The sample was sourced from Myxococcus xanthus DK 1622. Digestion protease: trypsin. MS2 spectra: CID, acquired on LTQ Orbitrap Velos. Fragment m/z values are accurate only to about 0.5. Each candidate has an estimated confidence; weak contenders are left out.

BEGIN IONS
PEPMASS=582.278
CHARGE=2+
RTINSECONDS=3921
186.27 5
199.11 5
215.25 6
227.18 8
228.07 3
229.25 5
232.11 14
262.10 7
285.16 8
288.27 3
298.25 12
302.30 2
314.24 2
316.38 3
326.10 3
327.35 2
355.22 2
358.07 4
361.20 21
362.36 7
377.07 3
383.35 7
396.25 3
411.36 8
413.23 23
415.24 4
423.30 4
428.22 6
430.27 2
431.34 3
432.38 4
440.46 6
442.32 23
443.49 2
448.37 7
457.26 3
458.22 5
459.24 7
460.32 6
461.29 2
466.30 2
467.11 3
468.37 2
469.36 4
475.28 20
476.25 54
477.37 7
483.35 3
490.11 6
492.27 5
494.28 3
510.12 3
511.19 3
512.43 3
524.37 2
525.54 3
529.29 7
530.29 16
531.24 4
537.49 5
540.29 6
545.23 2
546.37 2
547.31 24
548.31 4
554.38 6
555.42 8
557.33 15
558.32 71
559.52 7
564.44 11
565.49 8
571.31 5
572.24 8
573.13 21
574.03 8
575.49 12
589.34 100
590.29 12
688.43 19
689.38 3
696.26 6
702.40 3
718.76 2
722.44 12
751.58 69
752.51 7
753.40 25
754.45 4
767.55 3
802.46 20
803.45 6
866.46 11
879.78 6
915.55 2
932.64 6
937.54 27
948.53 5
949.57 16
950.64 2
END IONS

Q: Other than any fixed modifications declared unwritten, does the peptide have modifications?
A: None to report.

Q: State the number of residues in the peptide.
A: Number of residues: 10.

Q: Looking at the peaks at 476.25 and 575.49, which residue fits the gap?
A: The spacing comes out at 99.24. That corresponds to valine (V), residue mass 99.07.

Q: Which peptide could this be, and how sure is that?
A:
- VDFNVPMEGR: 99%

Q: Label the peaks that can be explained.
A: 232.11 (y2), 361.20 (y3), 448.37 (a4), 458.22 (b4-H2O), 459.24 (b4-NH3), 475.28 (y4-NH3 or y8^2), 476.25 (b4), 477.37 (b4 13C), 492.27 (y4), 547.31 (a5), 557.33 (b5-H2O), 558.32 (b5-NH3), 571.31 (y5-H2O), 572.24 (y5-NH3), 575.49 (b5), 589.34 (y5), 590.29 (y5 13C), 688.43 (y6), 689.38 (y6 13C), 802.46 (y7), 915.55 (b8-NH3), 949.57 (y8), 950.64 (y8 13C)

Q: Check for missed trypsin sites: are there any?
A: The peptide contains none.